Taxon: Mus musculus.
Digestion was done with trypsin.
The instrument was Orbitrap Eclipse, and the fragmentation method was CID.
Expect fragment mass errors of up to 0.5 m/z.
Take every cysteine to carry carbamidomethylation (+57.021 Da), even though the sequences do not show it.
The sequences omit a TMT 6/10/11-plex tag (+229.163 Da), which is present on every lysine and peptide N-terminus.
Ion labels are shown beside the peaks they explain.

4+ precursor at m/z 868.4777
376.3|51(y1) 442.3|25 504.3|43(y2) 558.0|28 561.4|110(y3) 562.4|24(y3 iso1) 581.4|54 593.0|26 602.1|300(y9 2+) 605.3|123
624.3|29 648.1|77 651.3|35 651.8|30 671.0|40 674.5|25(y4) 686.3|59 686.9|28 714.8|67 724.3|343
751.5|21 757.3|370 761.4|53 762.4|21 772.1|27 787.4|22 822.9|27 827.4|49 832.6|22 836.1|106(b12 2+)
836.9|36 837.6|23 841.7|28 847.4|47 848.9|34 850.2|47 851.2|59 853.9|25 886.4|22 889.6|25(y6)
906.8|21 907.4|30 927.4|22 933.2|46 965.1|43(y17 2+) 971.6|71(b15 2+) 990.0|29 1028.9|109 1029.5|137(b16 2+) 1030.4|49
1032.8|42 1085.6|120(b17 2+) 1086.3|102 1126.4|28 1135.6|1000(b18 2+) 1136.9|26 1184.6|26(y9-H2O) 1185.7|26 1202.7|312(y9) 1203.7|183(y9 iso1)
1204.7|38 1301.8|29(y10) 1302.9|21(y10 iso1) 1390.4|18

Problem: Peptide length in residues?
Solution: Peptide length = 27 residues.

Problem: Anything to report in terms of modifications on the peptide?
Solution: The answer is no.

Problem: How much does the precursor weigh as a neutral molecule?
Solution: Take the m/z, subtract 1.00728, multiply what remains by 4, and you get 3469.882 Da.

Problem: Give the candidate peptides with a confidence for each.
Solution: KGLQVDLQSDGAAAEDIVPSEQSLGQK
Estimated confidence: very strong
Other candidates: nothing close

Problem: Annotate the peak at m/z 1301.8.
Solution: m/z: 1301.8 | Ion: y10 | Description: the last 10 residues (VPSEQSLGQK), charge 1+

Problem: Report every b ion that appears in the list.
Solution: b12, b15, b16, b17 and b18.

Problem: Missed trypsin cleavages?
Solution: 1 missed, following K1.

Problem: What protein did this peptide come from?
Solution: DNA replication licensing factor MCM4 (Mcm4, P49717), residues 122 to 148.